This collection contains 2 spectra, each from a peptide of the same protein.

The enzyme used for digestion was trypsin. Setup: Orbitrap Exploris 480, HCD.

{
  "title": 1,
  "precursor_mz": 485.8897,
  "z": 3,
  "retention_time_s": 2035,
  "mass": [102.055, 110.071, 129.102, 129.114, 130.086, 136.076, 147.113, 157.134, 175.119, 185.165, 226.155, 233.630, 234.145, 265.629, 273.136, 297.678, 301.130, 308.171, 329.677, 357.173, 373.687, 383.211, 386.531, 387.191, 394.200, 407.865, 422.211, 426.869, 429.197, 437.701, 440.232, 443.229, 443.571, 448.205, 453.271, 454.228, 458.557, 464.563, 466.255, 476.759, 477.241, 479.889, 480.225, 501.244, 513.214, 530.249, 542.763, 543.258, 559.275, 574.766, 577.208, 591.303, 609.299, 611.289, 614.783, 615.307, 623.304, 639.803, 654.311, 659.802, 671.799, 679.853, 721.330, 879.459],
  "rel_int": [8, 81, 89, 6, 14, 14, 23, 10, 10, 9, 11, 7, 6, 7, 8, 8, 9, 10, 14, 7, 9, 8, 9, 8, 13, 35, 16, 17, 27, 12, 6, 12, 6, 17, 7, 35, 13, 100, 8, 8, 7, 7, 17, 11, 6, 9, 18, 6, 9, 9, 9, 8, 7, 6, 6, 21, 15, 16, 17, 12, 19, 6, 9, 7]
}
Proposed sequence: HYEM(+15.99)PKYEQSK
Confidence: 0.99
Ions assigned: 102.055 = Imm-E | 110.071 = Imm-H | 129.102 = y1-H2O | 130.086 = y1-NH3 | 136.076 = Imm-Y | 147.113 = y1 | 234.145 = y2 | 273.136 = a2 | 301.130 = b2 | 440.232 = y7²⁺ | 479.889 = precursor-H2O³⁺ | 513.214 = b4-CH4SO | 577.208 = b4 | 654.311 = y5 | 659.802 = y10²⁺ | 879.459 = y7

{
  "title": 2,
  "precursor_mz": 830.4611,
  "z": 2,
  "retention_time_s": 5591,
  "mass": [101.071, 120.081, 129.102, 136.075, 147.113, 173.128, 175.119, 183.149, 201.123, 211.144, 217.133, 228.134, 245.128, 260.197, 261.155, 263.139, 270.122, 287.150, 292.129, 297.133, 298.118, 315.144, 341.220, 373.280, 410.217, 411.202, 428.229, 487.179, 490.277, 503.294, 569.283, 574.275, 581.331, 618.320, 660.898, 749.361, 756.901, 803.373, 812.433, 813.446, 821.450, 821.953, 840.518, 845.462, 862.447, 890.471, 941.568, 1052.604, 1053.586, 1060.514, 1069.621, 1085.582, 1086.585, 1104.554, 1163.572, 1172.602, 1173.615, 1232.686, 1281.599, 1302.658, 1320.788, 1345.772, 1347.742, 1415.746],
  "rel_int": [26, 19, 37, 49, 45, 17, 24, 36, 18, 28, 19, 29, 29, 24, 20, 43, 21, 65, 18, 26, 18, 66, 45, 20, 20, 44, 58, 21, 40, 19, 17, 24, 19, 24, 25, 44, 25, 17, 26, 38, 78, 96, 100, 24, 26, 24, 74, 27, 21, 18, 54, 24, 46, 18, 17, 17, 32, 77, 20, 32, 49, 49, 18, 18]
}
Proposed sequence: QWLYQTPEQILIK
Confidence: 0.99
Ions assigned: 101.071 = a1 | 129.102 = y1-H2O | 136.075 = Imm-Y | 147.113 = y1 | 260.197 = y2 | 287.150 = a2 | 292.129 = internal YQ | 297.133 = b2-H2O | 298.118 = b2-NH3 | 315.144 = b2 | 373.280 = y3 | 410.217 = b3-H2O | 411.202 = b3-NH3 | 428.229 = b3 | 581.331 = internal PEQIL | 803.373 = b6-NH3 | 821.450 = precursor-H2O²⁺ | 821.953 = precursor-H2O²⁺+i | 840.518 = y7 | 941.568 = y8 | 1052.604 = y9-NH3 | 1069.621 = y9 | 1232.686 = y10 | 1345.772 = y11
Further peaks fit a co-eluting peptide: LTLTNPGNTAQLTDDALMDTVQR/3 at m/z 830.08, with 175.119 = y1 | 503.294 = y4 | 618.320 = y5 | 749.361 = y6 | 862.447 = y7

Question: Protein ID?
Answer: Phosphoribosylformylglycinamidine synthase (purL, A0A139LU84, Bacteroides intestinalis).

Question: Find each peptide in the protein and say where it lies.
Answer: QWLYQTPEQILIK (323-335), HYEMPKYEQSK (581-591).

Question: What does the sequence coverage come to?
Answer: Residues covered: 24; residues in the protein: 1248; coverage: 2%.